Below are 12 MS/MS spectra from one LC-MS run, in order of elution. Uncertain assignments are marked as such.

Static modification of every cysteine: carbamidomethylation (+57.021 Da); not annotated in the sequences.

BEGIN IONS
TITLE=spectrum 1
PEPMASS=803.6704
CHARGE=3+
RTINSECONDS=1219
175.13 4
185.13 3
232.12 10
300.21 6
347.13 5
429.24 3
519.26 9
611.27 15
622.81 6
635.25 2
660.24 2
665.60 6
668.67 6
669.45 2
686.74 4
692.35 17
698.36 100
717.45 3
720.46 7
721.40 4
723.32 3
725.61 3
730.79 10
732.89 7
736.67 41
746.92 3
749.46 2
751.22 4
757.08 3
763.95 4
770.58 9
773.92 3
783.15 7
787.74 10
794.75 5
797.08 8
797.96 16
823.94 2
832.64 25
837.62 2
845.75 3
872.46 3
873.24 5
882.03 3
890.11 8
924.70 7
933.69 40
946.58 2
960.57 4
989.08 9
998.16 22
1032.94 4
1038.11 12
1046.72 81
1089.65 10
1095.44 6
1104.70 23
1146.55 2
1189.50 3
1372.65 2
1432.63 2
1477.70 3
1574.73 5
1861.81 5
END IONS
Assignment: TTDPESDAKEDTQRDSNGDDGR, probability 99%
Interpreted peaks:
232.12  y2+
347.13  y3+
519.26  y5+
720.46  y7+
732.89  y13++
797.08  y14++
832.64  y15++
890.11  y16++
933.69  y17++
622.81  y17+++
998.16  y18++
1046.72  y19++
698.36  y19+++
736.67  y20+++
1189.50  b11+
1574.73  b14+
845.75  b15++
1089.65  b20++
989.08  y18-H2O++
185.13  b2-H2O+
300.21  b3-H2O+
692.35  y19-H2O+++ or y19-NH3+++
730.79  y20-H2O+++ or y20-NH3+++
787.74  b14++ or y14-H2O++
797.96  precursor-H2O+++
721.40  y7+ 13C

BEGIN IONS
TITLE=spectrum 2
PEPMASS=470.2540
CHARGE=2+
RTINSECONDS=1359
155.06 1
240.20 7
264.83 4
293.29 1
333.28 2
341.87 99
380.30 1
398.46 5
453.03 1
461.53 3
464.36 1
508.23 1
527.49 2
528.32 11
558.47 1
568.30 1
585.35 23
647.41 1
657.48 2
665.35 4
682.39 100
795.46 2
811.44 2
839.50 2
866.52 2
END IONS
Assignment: GSLPGPQQR, probability 95%
Interpreted peaks:
528.32  y4+
264.83  y4++
585.35  y5+
682.39  y6+
341.87  y6++
398.46  y7++
665.35  y6-NH3+
240.20  b3-H2O+
461.53  precursor-H2O++

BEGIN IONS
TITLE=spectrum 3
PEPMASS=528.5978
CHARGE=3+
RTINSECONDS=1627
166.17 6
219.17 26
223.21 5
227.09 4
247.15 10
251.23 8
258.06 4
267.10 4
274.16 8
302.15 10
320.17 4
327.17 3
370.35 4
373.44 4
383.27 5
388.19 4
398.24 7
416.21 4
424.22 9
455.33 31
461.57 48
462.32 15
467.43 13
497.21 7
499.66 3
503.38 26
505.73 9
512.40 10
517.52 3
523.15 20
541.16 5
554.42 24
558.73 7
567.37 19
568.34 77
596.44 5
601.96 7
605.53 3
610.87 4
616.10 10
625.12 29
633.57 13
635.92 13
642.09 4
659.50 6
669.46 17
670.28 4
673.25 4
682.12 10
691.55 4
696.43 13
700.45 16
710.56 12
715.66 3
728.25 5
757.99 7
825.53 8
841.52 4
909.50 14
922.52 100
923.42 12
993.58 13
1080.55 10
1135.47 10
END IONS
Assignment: FVAGESAPEAIEHAR, probability 99%
Interpreted peaks:
383.27  y3+
512.40  y4+
696.43  y6+
825.53  y7+
922.52  y8+
461.57  y8++
993.58  y9+
497.21  y9++
1080.55  y10+
605.53  y11++
669.46  y13++
247.15  b2+
596.44  y11-H2O++
219.17  a2+
923.42  y8+ 13C

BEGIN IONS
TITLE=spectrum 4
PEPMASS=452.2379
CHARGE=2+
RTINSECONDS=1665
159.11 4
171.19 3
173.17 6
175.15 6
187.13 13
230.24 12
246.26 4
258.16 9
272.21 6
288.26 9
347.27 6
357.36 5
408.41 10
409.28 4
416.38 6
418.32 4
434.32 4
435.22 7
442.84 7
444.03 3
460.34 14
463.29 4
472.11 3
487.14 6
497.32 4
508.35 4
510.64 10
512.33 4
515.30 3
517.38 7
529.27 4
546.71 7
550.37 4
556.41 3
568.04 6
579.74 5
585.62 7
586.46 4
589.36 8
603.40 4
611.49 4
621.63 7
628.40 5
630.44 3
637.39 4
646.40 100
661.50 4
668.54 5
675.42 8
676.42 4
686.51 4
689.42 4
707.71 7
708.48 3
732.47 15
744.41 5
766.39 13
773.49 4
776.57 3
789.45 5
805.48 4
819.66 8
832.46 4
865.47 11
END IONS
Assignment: AWGEIATR, probability 98%
Interpreted peaks:
175.15  y1+
347.27  y3+
460.34  y4+
589.36  y5+
646.40  y6+
832.46  y7+
258.16  b2+
230.24  a2+
159.11  immonium W

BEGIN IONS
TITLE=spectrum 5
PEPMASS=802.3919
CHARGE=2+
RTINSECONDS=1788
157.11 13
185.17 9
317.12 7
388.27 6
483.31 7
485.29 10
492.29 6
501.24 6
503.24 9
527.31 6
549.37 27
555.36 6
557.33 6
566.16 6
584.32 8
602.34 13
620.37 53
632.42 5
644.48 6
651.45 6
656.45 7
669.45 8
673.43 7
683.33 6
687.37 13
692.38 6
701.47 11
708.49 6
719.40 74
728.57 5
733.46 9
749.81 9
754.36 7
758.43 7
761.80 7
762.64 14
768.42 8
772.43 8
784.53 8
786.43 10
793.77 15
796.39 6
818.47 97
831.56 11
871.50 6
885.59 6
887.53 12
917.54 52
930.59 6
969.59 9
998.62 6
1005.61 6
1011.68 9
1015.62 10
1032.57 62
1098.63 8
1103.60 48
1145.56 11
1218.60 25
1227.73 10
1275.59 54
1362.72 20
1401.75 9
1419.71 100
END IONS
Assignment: no peptide assigned

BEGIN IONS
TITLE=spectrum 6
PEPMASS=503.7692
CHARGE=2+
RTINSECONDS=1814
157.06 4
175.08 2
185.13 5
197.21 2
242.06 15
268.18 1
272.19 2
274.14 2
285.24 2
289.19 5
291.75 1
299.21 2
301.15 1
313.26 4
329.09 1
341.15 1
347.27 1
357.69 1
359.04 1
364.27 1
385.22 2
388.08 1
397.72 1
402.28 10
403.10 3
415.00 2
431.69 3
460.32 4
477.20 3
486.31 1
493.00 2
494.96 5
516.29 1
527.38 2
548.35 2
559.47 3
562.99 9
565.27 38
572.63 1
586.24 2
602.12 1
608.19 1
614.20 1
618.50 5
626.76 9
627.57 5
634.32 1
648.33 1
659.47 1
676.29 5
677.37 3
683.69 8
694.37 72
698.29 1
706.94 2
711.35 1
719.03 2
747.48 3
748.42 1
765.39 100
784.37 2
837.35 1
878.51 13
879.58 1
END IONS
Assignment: GALAEYLNR, probability 98%
Interpreted peaks:
175.08  y1+
289.19  y2+
402.28  y3+
565.27  y4+
694.37  y5+
765.39  y6+
878.51  y7+
242.06  b3+
313.26  b4+
157.06  y1-H2O+
548.35  y4-NH3+
676.29  y5-H2O+
747.48  y6-H2O+
285.24  a4+
494.96  precursor-H2O++
403.10  y3+ 13C
879.58  y7+ 13C

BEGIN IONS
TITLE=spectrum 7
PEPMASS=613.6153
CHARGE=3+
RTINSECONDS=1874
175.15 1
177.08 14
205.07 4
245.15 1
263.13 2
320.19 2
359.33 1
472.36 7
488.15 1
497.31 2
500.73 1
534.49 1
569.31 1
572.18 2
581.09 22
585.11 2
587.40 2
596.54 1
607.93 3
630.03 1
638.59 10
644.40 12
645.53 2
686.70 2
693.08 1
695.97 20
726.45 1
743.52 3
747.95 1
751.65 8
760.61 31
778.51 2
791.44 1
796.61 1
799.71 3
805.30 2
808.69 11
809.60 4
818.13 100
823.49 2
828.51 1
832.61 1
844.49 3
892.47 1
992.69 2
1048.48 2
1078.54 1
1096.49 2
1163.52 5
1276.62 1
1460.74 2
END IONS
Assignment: unknown

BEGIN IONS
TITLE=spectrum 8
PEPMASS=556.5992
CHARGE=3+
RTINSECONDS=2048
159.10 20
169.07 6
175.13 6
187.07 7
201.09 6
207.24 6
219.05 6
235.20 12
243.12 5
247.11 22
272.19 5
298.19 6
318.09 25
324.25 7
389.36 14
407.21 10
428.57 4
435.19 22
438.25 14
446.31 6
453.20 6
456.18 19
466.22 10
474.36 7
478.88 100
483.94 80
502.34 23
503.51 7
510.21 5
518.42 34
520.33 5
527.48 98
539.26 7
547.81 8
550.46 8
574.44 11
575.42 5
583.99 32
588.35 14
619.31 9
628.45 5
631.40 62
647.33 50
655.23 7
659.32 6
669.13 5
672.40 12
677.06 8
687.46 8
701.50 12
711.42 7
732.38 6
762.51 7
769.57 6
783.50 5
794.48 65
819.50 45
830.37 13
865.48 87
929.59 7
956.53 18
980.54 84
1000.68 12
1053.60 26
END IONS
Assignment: EGEWLPHGDPDFLR, probability 99%
Interpreted peaks:
175.13  y1+
435.19  y3+
550.46  y4+
647.33  y5+
324.25  y5++
762.51  y6+
819.50  y7+
956.53  y8+
478.88  y8++
1053.60  y9+
527.48  y9++
583.99  y10++
677.06  y11++
187.07  b2+
502.34  b4+
169.07  b2-H2O+
298.19  b3-H2O+
503.51  b4+ 13C

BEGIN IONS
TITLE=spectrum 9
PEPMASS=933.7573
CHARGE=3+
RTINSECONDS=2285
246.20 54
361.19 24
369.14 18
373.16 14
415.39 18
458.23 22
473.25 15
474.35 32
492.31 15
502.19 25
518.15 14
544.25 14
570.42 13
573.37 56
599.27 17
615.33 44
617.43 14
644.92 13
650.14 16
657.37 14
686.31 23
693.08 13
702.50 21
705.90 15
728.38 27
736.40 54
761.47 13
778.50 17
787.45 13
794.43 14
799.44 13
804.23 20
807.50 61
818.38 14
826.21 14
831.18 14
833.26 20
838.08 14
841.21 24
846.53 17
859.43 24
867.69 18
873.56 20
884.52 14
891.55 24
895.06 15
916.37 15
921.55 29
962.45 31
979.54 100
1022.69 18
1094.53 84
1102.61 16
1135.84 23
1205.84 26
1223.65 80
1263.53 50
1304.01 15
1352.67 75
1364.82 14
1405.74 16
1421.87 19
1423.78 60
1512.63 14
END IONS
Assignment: LDEDAALYAADDLAEEDGDAYVIDAR, probability 99%
Interpreted peaks:
246.20  y2+
361.19  y3+
474.35  y4+
573.37  y5+
736.40  y6+
807.50  y7+
979.54  y9+
1094.53  y10+
1223.65  y11+
1352.67  y12+
1423.78  y13+
473.25  b4+
544.25  b5+
615.33  b6+
728.38  b7+
891.55  b8+
962.45  b9+
1263.53  b12+

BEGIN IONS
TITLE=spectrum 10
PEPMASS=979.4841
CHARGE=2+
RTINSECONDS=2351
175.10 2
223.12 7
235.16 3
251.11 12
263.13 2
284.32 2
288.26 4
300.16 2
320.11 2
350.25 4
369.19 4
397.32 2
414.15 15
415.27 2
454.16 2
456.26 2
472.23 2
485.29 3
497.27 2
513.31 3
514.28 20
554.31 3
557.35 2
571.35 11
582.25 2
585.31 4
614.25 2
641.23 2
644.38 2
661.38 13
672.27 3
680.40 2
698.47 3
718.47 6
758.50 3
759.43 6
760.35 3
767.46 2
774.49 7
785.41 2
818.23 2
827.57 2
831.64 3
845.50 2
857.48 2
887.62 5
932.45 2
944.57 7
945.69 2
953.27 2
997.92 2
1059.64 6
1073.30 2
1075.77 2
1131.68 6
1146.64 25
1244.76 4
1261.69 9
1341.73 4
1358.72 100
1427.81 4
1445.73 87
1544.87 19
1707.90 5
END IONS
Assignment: RILYAMHESGVTSGSGHR, probability 70%
Interpreted peaks:
175.10  y1+
369.19  y3+
456.26  y4+
513.31  y5+
944.57  y10+
1358.72  b12+
1445.73  b13+
1427.81  b13-H2O+
945.69  y10+ 13C

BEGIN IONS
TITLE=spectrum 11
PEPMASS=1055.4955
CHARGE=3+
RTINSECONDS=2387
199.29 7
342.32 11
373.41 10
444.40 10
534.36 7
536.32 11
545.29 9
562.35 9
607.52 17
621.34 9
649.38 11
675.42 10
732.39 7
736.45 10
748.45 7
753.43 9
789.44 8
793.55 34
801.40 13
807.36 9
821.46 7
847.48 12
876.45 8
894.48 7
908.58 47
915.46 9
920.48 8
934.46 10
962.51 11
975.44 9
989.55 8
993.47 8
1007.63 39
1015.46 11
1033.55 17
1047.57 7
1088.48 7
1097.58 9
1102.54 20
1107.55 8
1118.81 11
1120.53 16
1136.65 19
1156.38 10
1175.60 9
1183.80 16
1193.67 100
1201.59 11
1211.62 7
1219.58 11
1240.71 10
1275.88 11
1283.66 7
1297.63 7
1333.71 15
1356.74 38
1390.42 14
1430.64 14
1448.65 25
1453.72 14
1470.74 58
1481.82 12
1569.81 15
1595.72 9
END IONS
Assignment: LIDFGEGDDASVDGGFVNYGEVDGEYALIK, probability 99%
Interpreted peaks:
373.41  y3+
444.40  y4+
607.52  y5+
736.45  y6+
793.55  y7+
908.58  y8+
1007.63  y9+
1136.65  y10+
1193.67  y11+
1356.74  y12+
1470.74  y13+
1569.81  y14+
342.32  b3+
675.42  b6+
732.39  b7+
847.48  b8+
962.51  b9+
1033.55  b10+
1120.53  b11+
1219.58  b12+
1448.65  b15+
1595.72  b16+
989.55  y9-H2O+
1175.60  y11-H2O+
1201.59  b12-H2O+
1430.64  b15-H2O+
789.44  b16-H2O++
199.29  a2+
934.46  a9+

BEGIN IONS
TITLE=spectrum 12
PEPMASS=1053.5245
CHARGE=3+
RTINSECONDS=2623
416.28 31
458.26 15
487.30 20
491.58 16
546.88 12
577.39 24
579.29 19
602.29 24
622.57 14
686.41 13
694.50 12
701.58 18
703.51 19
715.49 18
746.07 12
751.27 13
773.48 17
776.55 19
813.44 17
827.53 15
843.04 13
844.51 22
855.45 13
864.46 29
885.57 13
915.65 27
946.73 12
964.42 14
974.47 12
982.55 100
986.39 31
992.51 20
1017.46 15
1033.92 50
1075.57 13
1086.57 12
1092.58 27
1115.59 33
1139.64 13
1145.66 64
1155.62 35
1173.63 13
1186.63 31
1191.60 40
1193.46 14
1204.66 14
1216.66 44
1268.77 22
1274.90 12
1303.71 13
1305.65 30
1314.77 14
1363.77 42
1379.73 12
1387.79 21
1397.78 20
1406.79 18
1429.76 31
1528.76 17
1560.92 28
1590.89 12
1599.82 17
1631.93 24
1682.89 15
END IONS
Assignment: YGGAMVGDVNQVLTYGGIFAYPALVDAPDGK, probability 99%
Interpreted peaks:
416.28  y4+
487.30  y5+
602.29  y6+
885.57  y9+
982.55  y10+
1145.66  y11+
1216.66  y12+
1363.77  y13+
1590.89  y16+
1033.92  y20++
1204.66  y23++
579.29  b6+
751.27  b8+
964.42  b10+
1092.58  b11+
1191.60  b12+
703.51  b14++
813.44  b16++
1682.89  b17+
1075.57  b11-NH3+
1387.79  b14-H2O+

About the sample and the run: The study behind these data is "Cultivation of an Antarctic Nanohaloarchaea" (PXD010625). The sample: run type: fraction series; organism: Candidatus Nanohaloarchaeum antarcticus with Halorubrum lacusprofundi (enrichment co-culture); material: cells (whole cell protein extract); extract: SDS-PAGE gel slice, in-gel trypsin digest; fraction: gel slice below 52 kDa. The enzyme used for digestion was trypsin. Tandem mass spectra were obtained on Orbitrap Fusion Lumos. Fragment tolerance: 0.5 m/z.